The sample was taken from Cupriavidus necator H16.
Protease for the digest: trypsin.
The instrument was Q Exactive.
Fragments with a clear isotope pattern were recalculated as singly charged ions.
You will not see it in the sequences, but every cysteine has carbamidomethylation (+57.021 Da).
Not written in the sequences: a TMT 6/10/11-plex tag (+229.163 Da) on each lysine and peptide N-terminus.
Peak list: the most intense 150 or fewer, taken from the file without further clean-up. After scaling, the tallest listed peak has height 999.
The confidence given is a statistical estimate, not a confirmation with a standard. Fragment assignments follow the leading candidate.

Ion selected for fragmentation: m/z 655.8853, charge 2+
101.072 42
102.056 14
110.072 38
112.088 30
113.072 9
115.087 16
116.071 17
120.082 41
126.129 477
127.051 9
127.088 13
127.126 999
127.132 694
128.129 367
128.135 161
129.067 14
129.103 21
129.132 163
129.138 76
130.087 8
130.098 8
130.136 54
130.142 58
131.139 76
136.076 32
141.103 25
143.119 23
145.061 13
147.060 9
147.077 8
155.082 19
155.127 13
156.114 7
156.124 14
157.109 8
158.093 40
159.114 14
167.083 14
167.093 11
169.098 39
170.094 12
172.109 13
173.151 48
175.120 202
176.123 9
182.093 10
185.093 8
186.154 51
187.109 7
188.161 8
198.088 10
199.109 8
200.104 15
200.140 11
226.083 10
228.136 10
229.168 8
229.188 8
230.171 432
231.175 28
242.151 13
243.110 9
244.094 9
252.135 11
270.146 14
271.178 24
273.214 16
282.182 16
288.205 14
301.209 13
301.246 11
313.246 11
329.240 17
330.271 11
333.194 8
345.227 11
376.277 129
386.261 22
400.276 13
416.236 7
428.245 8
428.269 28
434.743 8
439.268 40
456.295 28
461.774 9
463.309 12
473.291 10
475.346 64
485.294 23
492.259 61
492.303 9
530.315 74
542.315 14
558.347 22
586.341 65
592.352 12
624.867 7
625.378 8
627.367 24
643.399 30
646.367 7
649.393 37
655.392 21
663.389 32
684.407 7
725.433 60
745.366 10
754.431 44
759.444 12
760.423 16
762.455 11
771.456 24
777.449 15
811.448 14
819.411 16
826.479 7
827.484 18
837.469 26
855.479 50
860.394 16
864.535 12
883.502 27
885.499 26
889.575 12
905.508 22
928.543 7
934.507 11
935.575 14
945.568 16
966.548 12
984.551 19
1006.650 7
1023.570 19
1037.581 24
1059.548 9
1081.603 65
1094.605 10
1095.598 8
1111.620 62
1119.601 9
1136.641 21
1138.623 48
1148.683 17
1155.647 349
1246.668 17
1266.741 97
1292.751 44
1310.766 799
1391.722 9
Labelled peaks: 112.088 [Imm-R-17]; 126.129 [reporter]; 127.126 [reporter]; 127.132 [reporter]; 128.129 [reporter]; 128.135 [reporter]; 129.132 [reporter]; 129.138 [reporter]; 130.136 [reporter]; 130.142 [reporter]; 131.139 [reporter]; 157.109 [y1-18]; 158.093 [y1-17]; 175.120 [y1]; 176.123 [y1+i]; 230.171 [intact tag]; 231.175 [intact tag+i]; 271.178 [y2-17]; 288.205 [y2]; 400.276 [a2]; 428.269 [b2]; 439.268 [y4-17]; 456.295 [y4]; 485.294 [b3]; 558.347 [a4]; 586.341 [b4]; 725.433 [y7]; 754.431 [b6]; 826.479 [y8]; 827.484 [a7]; 837.469 [b7-18]; 855.479 [b7]; 883.502 [y9]; 966.548 [y10-18]; 984.551 [y10]; 1023.570 [b9]; 1310.766 [precursor]
Peptide: PTGTPATPALR - high
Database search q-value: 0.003
Observed mass: 1309.756 Da
Order not shown by the fragments: P5-A6, P8-A9